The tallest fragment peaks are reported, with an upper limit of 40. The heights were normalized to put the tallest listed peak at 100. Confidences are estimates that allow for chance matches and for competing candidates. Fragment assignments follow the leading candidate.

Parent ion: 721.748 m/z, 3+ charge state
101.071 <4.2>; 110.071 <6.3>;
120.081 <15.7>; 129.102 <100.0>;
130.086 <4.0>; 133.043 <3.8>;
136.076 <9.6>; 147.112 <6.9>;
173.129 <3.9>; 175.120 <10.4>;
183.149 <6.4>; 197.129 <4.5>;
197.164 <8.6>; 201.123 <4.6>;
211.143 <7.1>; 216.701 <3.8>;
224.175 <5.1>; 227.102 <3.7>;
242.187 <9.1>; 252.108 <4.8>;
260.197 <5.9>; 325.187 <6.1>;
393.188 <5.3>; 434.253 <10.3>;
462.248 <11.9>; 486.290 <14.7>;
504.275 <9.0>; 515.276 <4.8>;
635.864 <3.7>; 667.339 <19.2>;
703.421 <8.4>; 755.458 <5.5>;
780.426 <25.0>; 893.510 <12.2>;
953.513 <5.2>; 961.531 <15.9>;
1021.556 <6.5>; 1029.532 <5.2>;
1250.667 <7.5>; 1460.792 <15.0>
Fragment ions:
175.120	y1
504.275	y4
667.339	y5
780.426	y6
893.510	y7
1021.556	y8
1250.667	y10
1460.792	y12
961.531	y16++
242.187	b2
703.421	b6
635.864	b11++
224.175	b2-H2O
325.187	int(PIN)
462.248	int(PINH)
101.071	imm. Q
110.071	imm. H
136.076	imm. Y
ID: KLPINHPITQQILYSLER
Assignment confidence: 99%
Mods: none | Bond coverage: 9 of 17 | Protein match: Uncharacterized protein (H312_02789, A0A059EYM2) | Protein's organism: Anncaliia algerae | Observed mass: 2162.222 Da | Order not shown by the fragments: K1-L2, P3-H6, P7-I8, T9-Q10, S15-E17

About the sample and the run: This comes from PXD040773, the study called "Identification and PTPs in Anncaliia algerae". The biological source of the sample is Anncaliia algerae. The enzyme used for digestion was trypsin. Instrument and fragmentation method: Q Exactive HF, HCD.